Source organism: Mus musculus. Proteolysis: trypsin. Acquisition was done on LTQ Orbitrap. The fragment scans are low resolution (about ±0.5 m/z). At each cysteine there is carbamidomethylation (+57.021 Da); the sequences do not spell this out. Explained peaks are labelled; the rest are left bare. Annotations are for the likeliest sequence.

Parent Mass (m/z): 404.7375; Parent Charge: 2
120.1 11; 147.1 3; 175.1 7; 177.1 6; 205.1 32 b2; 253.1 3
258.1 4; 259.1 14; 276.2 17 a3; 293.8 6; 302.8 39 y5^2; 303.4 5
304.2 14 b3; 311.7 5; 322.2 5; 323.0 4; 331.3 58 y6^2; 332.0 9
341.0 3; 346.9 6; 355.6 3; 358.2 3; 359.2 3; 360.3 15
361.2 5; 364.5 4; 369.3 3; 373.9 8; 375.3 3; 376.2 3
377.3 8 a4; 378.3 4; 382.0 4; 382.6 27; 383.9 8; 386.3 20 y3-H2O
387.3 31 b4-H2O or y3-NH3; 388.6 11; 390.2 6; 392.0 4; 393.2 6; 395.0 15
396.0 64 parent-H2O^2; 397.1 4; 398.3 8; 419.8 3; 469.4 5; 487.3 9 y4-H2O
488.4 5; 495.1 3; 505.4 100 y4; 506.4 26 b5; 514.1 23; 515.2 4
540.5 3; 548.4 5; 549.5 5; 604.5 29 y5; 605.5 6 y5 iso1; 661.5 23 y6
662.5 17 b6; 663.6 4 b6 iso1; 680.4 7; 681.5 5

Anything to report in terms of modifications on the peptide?
No modification to report.

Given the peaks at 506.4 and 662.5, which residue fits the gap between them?
The step is 156.1; arginine (R) has residue mass 156.1 and matches it.

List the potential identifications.
FGVTTRK 95%

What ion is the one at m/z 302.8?
The ion y5^2 gives the peak at m/z 302.8; it corresponds to the last 5 residues (VTTRK), charge 2+.

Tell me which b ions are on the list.
b2, b3, b5 and b6.